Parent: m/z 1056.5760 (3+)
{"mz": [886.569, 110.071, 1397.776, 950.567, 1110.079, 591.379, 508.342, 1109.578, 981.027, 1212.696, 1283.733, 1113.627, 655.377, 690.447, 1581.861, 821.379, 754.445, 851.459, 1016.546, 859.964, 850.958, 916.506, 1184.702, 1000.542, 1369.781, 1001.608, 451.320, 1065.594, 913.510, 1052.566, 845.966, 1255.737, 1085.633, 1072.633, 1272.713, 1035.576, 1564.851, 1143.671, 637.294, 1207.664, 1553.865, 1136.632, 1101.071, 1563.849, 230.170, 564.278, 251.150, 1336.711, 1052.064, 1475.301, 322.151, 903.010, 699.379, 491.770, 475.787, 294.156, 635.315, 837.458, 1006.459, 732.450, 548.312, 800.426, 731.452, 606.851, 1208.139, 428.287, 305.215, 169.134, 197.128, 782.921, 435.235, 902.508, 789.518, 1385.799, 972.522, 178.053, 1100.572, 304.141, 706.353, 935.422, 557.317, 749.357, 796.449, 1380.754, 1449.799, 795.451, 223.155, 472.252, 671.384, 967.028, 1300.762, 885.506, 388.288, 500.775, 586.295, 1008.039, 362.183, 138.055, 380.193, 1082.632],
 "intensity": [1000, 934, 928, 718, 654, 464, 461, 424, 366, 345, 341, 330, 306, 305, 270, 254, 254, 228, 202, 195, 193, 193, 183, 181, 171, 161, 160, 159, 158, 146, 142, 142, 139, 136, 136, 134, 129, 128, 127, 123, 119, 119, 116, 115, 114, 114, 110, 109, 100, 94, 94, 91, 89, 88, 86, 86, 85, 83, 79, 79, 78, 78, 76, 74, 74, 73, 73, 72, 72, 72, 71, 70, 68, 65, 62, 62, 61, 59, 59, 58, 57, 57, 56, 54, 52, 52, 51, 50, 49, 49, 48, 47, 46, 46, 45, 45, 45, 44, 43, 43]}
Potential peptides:
1. VTDRNITLSLVANPSHLEAADPVVM[+15.9949]GK[+304.2071] (confident)
Monoisotopic mass: 3166.6981 Da | Error: +2.5 ppm | Cleavages seen: 21 of 26 | Source protein: 2-oxoglutarate dehydrogenase complex component E1 (Ogdh, Q60597) | Residues the ladder does not order: V1-R4, P14-S15, P22-V23
Ions assigned: 886.569 y6-CH4SO; 110.071 H immonium; 1397.776 b13; 950.567 y6; 1110.079 b21^2+i; 591.379 y3-CH4SO; 508.342 y2; 1109.578 b21^2; 981.027 b18^2; 1212.696 b11; 1283.733 b12; 1113.627 b10; 655.377 y3; 690.447 y4-CH4SO; 1581.861 b15; 754.445 y4; 851.459 b16-H2O^2+i; 1016.546 b19^2; 859.964 b16^2; 850.958 b16-H2O^2; 916.506 b17^2; 1184.702 a11; 1000.542 b9; 1369.781 a13; 451.320 y1; 1065.594 y7; 913.510 b8; 1052.566 b20^2+i; 1255.737 a12; 1085.633 a10; 1072.633 y8-CH4SO; 1272.713 y10-CH4SO; 1564.851 b15-H2O+i; 1143.671 y9-CH4SO; 1207.664 y9; 1553.865 a15; 1136.632 y8; 1101.071 b21-NH3^2; 1563.849 b15-H2O; 564.278 internal-PSHLE; 251.150 internal-HL; 1336.711 y10; 1052.064 b20^2; 1475.301 y25-H2O^2; 322.151 internal-PSH; 699.379 b6; 491.770 b9-H2O^2; 475.787 y6^2; 635.315 internal-PSHLEA; 548.312 b10-H2O^2; 800.426 b7; 606.851 b11^2; 305.215 intact tag; 169.134 internal-PV-CO; 197.128 internal-PV; 782.921 b15-NH3^2; 435.235 internal-PSHL; 789.518 y5-CH4SO; 1385.799 y11-CH4SO; 972.522 b18-NH3^2; 1100.572 b21-H2O^2; 304.141 internal-PSH-H2O; 557.317 b10^2; 1380.754 b13-NH3; 1449.799 y11; 223.155 internal-HL-CO; 472.252 b4; 671.384 a6; 500.775 b9^2; 586.295 b5; 1008.039 b19-NH3^2; 362.183 internal-HLE-H2O; 380.193 internal-HLE

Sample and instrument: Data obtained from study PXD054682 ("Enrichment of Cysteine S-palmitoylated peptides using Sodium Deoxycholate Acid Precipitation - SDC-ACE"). The study covers Acyrthosiphon pisum and Mus musculus. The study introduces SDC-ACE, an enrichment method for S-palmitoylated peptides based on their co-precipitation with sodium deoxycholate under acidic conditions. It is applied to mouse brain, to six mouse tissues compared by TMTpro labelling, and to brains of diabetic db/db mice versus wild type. Carbonate membrane enrichment, NEM blocking of free cysteines, Lys-C/trypsin digestion, TMTpro labelling, SDC acid precipitation, DTT de-palmitoylation and iodoacetamide alkylation, high-pH RP fractionation into 20 fractions; nanoLC C18, Orbitrap Exploris 480, HCD. Experimental condition: material: tissue membrane protein fraction (pooled TMT mix of six tissues); tmt channels: kidney, heart, brain, liver, brown adipose tissue, white adipose tissue (2 replicates each), tissue mixture; extract: SDC-ACE enriched de-palmitoylated peptides; method: TMTpro labelling, high pH RP fractionation, Orbitrap Exploris 480, HCD; fraction: high pH fraction 05. Protein cleavage by trypsin. For these spectra the fragmentation method was HCD.